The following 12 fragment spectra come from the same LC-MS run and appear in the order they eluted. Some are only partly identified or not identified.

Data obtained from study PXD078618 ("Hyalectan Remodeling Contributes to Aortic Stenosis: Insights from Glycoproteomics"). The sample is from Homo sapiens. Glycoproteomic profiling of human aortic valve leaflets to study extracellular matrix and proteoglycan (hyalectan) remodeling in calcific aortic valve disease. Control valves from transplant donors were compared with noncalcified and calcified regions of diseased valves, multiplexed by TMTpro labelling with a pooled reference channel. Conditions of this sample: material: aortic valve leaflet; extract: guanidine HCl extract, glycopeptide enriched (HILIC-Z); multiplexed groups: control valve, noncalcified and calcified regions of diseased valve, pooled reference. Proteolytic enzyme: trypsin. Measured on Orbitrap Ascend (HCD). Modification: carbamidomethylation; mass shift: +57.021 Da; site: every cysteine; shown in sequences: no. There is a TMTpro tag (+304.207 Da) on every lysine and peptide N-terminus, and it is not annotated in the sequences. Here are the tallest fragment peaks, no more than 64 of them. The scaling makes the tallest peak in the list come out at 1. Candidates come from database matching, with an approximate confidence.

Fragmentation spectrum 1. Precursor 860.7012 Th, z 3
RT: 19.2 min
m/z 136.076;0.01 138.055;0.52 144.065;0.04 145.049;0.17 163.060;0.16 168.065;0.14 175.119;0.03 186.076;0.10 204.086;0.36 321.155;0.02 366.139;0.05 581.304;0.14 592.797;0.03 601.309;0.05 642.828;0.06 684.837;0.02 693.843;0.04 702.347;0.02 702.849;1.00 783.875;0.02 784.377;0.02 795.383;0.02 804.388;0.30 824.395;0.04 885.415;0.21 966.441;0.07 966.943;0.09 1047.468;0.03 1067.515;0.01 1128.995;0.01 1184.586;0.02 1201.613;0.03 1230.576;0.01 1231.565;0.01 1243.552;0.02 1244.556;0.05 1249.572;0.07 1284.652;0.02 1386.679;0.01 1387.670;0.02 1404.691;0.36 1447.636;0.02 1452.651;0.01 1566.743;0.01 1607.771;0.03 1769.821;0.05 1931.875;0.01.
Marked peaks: {"136.076": "imm Y", "138.055": "HexNAc fragment oxonium", "144.065": "HexNAc fragment oxonium", "168.065": "HexNAc-2H2O oxonium", "175.119": "y1+", "186.076": "HexNAc-H2O oxonium", "204.086": "HexNAc oxonium", "321.155": "y2-NH3+", "366.139": "HexHexNAc oxonium", "581.304": "y5+", "601.309": "Y0++", "702.849": "Y1++", "804.388": "Y2++", "885.415": "Y3++", "966.441": "Y4++", "966.943": "Y4++ iso1", "1047.468": "Y5++", "1201.613": "Y0+", "1404.691": "Y1+", "1607.771": "Y2+", "1769.821": "Y3+", "1931.875": "Y4+"}
Candidate: SN[Glycan:HexNAc2Hex6]DSGVYR
Confidence: 90%
Calculated monoisotopic mass: 2579.0816 Da

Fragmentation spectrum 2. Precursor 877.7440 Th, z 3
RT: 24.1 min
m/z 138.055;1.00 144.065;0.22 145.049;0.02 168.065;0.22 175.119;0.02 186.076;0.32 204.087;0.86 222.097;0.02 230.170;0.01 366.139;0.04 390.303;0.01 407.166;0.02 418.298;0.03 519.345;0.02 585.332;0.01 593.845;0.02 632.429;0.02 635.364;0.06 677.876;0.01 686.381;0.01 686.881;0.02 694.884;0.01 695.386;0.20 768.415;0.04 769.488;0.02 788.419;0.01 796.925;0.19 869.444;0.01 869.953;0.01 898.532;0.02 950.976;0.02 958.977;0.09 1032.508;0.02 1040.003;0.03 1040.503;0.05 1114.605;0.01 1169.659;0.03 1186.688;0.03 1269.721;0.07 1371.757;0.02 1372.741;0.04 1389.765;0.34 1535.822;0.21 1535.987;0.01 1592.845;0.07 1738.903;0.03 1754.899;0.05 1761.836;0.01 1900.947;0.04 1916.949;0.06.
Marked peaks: {"138.055": "HexNAc fragment oxonium", "144.065": "HexNAc fragment oxonium", "168.065": "HexNAc-2H2O oxonium", "175.119": "y1+", "186.076": "HexNAc-H2O oxonium", "204.087": "HexNAc oxonium", "366.139": "HexHexNAc oxonium", "390.303": "a1+", "418.298": "b1+", "519.345": "b2+", "593.845": "Y0++", "632.429": "b3+", "695.386": "Y1++", "768.415": "Y1+Fuc++", "769.488": "b4+", "796.925": "Y2++", "869.953": "Y2+Fuc++", "898.532": "b5+", "958.977": "Y4++", "1040.003": "Y5++", "1040.503": "Y5++ iso1", "1186.688": "Y0+", "1389.765": "Y1+", "1535.822": "Y1+Fuc+", "1592.845": "Y2+", "1738.903": "Y2+Fuc+", "1754.899": "Y3+", "1916.949": "Y4+"}
Candidate: ITLHEN[Glycan:HexNAc4Hex3Fuc1]R
Confidence: 90%
Calculated monoisotopic mass: 2630.2129 Da

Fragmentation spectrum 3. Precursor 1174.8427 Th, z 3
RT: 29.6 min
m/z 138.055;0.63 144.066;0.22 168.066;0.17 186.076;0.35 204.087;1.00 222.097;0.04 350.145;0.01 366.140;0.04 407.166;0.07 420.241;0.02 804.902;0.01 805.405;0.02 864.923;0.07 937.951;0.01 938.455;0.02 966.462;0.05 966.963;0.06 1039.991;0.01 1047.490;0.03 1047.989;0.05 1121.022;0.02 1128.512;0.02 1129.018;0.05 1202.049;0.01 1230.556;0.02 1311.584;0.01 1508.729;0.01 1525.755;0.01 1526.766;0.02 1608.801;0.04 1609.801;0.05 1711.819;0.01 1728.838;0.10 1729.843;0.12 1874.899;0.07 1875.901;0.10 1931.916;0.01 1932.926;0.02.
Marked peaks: {"138.055": "HexNAc fragment oxonium", "144.066": "HexNAc fragment oxonium", "168.066": "HexNAc-2H2O oxonium", "186.076": "HexNAc-H2O oxonium", "204.087": "HexNAc oxonium", "366.140": "HexHexNAc oxonium", "420.241": "b1+", "864.923": "Y1++", "937.951": "Y1+Fuc++", "938.455": "a6+", "966.462": "b6+", "1047.490": "Y3++", "1047.989": "Y3++ iso1", "1128.512": "Y4++", "1129.018": "Y4++ iso1", "1525.755": "Y0+", "1526.766": "Y0+ iso1", "1728.838": "Y1+", "1729.843": "Y1+ iso1", "1874.899": "Y1+Fuc+", "1875.901": "Y1+Fuc+ iso1", "1931.916": "Y2+", "1932.926": "Y2+ iso1"}
Candidate: DEGLCSANVTR, glycosylated (about 1997 Da of glycan, composition uncertain)
Confidence: 90%

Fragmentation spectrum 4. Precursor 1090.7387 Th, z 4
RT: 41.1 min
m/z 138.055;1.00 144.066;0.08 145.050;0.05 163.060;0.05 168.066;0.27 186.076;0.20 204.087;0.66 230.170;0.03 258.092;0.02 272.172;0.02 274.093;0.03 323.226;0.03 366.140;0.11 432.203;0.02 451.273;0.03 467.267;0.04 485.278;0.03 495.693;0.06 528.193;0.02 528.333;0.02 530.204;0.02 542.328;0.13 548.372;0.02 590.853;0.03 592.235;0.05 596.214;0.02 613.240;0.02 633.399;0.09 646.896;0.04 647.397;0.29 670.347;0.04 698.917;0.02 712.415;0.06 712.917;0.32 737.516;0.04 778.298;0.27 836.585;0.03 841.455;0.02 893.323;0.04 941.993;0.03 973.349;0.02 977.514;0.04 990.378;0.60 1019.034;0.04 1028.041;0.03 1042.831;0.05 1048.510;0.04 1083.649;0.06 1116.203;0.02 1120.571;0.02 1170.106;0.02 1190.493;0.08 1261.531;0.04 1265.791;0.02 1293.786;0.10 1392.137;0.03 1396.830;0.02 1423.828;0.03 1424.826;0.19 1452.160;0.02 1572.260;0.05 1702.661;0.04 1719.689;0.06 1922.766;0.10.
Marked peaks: {"138.055": "HexNAc fragment oxonium", "144.066": "HexNAc fragment oxonium", "168.066": "HexNAc-2H2O oxonium", "186.076": "HexNAc-H2O oxonium", "204.087": "HexNAc oxonium", "258.092": "internal CP", "272.172": "y2+", "366.140": "HexHexNAc oxonium", "432.203": "y3+", "495.693": "y8++", "528.193": "Hex2HexNAc oxonium", "530.204": "internal PCSNA", "542.328": "b4++", "590.853": "b5++", "592.235": "y4+", "647.397": "b6++", "712.917": "b7++", "737.516": "b1+", "778.298": "y6+", "836.585": "b2+", "841.455": "b9++", "893.323": "y7+", "941.993": "b11++", "973.349": "y8-NH3+", "977.514": "b12++", "990.378": "y8+", "1019.034": "b13-H2O++", "1028.041": "b13++", "1048.510": "Y0+++", "1083.649": "b4+", "1116.203": "Y1+++", "1190.493": "y10+", "1261.531": "y11+", "1265.791": "a6+", "1293.786": "b6+", "1396.830": "a7+", "1424.826": "b7+", "1572.260": "Y0++", "1702.661": "y15-NH3+", "1719.689": "y15+"}
Candidate: KVSCPIMPCSNATVPDGECCPR with an N-glycan of about 1216 Da, composition not settled
Confidence: 90%

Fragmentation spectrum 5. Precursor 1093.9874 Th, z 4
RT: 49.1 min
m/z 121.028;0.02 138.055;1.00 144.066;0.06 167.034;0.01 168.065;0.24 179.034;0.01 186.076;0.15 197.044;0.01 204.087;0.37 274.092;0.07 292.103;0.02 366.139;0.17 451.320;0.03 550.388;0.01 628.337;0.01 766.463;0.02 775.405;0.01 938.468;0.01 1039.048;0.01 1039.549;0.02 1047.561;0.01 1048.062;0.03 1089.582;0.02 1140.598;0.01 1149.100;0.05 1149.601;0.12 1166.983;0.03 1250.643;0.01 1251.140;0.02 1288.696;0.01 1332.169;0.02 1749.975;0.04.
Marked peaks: {"138.055": "HexNAc fragment oxonium", "144.066": "HexNAc fragment oxonium", "168.065": "HexNAc-2H2O oxonium", "186.076": "HexNAc-H2O oxonium", "204.087": "HexNAc oxonium", "274.092": "NeuAc-H2O oxonium", "292.103": "NeuAc oxonium", "366.139": "HexHexNAc oxonium", "451.320": "y1+", "550.388": "y2+", "628.337": "b3+", "766.463": "y4+", "775.405": "b4+", "938.468": "b5+", "1047.561": "Y0++", "1048.062": "Y0++ iso1", "1149.100": "Y1++", "1149.601": "Y1++ iso1", "1250.643": "Y2++", "1251.140": "Y2++ iso1"}
Candidate: EGHFYYN[Glycan:HexNAc5Hex6NeuAc1]ISEVK
Confidence: 90%
Calculated monoisotopic mass: 4371.9171 Da

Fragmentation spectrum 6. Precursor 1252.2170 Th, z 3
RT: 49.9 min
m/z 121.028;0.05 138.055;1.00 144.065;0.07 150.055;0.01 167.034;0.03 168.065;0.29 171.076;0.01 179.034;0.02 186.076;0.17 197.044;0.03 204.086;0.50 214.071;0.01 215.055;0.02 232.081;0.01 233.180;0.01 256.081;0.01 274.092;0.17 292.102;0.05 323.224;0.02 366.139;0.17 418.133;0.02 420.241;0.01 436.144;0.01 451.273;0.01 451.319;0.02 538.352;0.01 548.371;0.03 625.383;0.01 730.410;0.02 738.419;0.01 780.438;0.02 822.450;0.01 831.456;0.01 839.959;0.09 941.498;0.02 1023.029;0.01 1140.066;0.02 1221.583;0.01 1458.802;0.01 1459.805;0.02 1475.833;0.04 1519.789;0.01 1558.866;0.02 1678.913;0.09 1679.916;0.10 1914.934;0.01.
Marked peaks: {"138.055": "HexNAc fragment oxonium", "144.065": "HexNAc fragment oxonium", "168.065": "HexNAc-2H2O oxonium", "186.076": "HexNAc-H2O oxonium", "204.086": "HexNAc oxonium", "274.092": "NeuAc-H2O oxonium", "292.102": "NeuAc oxonium", "366.139": "HexHexNAc oxonium", "420.241": "b1+", "451.319": "y1+", "538.352": "y2+", "625.383": "y3+", "738.419": "Y0++", "839.959": "Y1++", "941.498": "Y2++", "1475.833": "Y0+", "1678.913": "Y1+", "1679.916": "Y1+ iso1"}
Candidate: DFVN[Glycan:HexNAc5Hex6NeuAc1]ASSK
Confidence: 90%
Calculated monoisotopic mass: 3753.6369 Da

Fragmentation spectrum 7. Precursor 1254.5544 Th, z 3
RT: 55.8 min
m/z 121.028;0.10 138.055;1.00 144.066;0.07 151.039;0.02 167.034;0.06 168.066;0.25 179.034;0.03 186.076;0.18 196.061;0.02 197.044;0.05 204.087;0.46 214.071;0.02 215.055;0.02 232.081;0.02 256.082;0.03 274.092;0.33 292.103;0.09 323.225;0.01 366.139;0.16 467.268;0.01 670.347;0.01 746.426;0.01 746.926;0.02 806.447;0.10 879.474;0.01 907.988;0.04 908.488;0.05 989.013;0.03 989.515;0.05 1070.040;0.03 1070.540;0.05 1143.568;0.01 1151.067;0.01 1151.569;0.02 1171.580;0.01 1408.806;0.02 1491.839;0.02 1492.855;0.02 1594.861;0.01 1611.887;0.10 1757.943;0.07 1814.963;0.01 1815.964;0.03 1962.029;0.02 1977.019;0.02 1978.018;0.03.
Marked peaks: none
Candidate: unassigned

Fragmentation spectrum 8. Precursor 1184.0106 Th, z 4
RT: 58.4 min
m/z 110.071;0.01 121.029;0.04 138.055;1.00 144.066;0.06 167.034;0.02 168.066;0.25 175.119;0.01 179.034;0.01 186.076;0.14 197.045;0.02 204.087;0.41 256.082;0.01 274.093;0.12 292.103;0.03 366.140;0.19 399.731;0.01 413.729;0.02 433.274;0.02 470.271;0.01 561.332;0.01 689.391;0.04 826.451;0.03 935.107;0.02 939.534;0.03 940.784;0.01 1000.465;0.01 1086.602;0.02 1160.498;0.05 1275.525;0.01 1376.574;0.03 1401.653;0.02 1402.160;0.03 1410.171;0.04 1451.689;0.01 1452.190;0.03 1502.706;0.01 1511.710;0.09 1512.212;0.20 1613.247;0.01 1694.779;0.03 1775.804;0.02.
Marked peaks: {"110.071": "imm H", "138.055": "HexNAc fragment oxonium", "144.066": "HexNAc fragment oxonium", "168.066": "HexNAc-2H2O oxonium", "175.119": "y1+", "186.076": "HexNAc-H2O oxonium", "204.087": "HexNAc oxonium", "274.093": "NeuAc-H2O oxonium", "292.103": "NeuAc oxonium", "366.140": "HexHexNAc oxonium", "413.729": "b4++", "433.274": "b1+", "470.271": "b5++", "561.332": "b2+", "689.391": "b3+", "826.451": "b4+", "939.534": "b5+", "1000.465": "y8+", "1086.602": "b6+", "1160.498": "y9+", "1275.525": "y10+", "1376.574": "y11+", "1410.171": "Y0++", "1511.710": "Y1++", "1512.212": "Y1++ iso1", "1613.247": "Y2++"}
Candidate: QQQHLFGSNVTDCSGNFCLFR plus an N-glycan of composition HexNAc4Hex5NeuAc1 (+1913.677 Da), site not determined
Confidence: 90%

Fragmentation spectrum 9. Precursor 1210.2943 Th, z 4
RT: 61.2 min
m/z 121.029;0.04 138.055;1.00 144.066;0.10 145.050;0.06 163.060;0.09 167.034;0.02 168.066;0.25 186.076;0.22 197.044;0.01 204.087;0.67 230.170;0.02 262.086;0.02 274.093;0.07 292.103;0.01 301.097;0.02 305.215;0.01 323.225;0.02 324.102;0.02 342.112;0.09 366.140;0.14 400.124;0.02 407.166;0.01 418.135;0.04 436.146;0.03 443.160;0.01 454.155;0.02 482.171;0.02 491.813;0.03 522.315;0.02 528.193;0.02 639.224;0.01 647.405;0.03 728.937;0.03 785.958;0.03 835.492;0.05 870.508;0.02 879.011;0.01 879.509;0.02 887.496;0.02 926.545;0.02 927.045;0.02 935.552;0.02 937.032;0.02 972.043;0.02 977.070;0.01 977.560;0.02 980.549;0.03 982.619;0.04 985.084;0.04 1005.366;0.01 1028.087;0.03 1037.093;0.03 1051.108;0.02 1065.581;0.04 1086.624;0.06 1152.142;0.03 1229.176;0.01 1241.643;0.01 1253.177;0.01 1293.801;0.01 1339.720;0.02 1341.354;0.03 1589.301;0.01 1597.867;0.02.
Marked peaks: none
Candidate: unidentified

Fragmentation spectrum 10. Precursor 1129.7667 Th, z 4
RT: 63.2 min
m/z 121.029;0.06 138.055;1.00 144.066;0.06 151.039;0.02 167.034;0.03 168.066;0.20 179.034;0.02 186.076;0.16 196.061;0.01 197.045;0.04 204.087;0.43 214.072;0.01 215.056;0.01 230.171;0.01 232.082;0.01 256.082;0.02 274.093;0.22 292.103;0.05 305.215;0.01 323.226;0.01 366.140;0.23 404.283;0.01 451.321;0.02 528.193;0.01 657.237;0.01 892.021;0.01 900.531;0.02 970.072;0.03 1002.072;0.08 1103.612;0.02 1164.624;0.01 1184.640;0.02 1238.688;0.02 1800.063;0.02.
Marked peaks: {"138.055": "HexNAc fragment oxonium", "144.066": "HexNAc fragment oxonium", "168.066": "HexNAc-2H2O oxonium", "186.076": "HexNAc-H2O oxonium", "204.087": "HexNAc oxonium", "274.093": "NeuAc-H2O oxonium", "292.103": "NeuAc oxonium", "305.215": "intact tag", "366.140": "HexHexNAc oxonium", "404.283": "b1+", "451.321": "y1+", "528.193": "Hex2HexNAc oxonium", "657.237": "HexHexNAcNeuAc oxonium", "900.531": "b6-H2O+", "1002.072": "Y1++", "1103.612": "Y2++", "1184.640": "Y3++", "1800.063": "Y0+"}
Candidate: VINSLSM[Oxidation]GINK, glycosylated (about 2716 Da of glycan, composition uncertain)
Confidence: 90%

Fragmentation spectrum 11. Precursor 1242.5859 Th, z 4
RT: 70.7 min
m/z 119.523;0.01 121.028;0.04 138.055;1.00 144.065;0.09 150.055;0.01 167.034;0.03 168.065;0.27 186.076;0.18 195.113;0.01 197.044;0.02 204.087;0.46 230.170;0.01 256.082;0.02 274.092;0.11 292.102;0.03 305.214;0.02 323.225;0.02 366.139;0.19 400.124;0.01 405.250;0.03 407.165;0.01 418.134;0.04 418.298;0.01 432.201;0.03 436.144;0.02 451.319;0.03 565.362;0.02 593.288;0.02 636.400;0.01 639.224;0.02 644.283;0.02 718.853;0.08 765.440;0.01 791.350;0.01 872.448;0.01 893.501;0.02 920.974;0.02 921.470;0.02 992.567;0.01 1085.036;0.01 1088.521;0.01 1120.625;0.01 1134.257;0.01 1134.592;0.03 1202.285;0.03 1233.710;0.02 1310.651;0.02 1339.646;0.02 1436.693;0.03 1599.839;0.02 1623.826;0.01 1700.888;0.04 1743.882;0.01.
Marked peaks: none
Candidate: unassigned

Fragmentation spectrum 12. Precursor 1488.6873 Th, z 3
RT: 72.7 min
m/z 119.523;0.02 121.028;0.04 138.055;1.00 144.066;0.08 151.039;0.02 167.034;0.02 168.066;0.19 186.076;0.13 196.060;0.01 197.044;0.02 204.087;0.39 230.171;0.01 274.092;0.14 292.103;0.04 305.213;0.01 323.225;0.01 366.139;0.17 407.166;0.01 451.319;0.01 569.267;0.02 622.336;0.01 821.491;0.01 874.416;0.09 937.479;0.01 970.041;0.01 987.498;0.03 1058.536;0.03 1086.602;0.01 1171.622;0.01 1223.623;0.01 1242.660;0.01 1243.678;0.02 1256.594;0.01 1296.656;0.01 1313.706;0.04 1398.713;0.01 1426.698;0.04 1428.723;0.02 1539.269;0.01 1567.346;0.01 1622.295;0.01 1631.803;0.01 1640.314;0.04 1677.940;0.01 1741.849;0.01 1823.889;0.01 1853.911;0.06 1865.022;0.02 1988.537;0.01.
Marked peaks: {"138.055": "HexNAc fragment oxonium", "144.066": "HexNAc fragment oxonium", "168.066": "HexNAc-2H2O oxonium", "186.076": "HexNAc-H2O oxonium", "204.087": "HexNAc oxonium", "274.092": "NeuAc-H2O oxonium", "292.103": "NeuAc oxonium", "305.213": "intact tag", "366.139": "HexHexNAc oxonium", "569.267": "y5+", "874.416": "y8+", "987.498": "y9+", "1058.536": "y10+", "1171.622": "y11+", "1223.623": "b9+", "1242.660": "y12+", "1313.706": "y13+", "1428.723": "y14+", "1640.314": "Y1++", "1741.849": "Y2++", "1853.911": "y18+"}
Candidate: N[Glycan:HexNAc3Hex3NeuAc1]ISDGFDGIPDNVDAALALPAHSYSGR with an M+1 precursor
Confidence: 90%
Calculated monoisotopic mass: 4462.0142 Da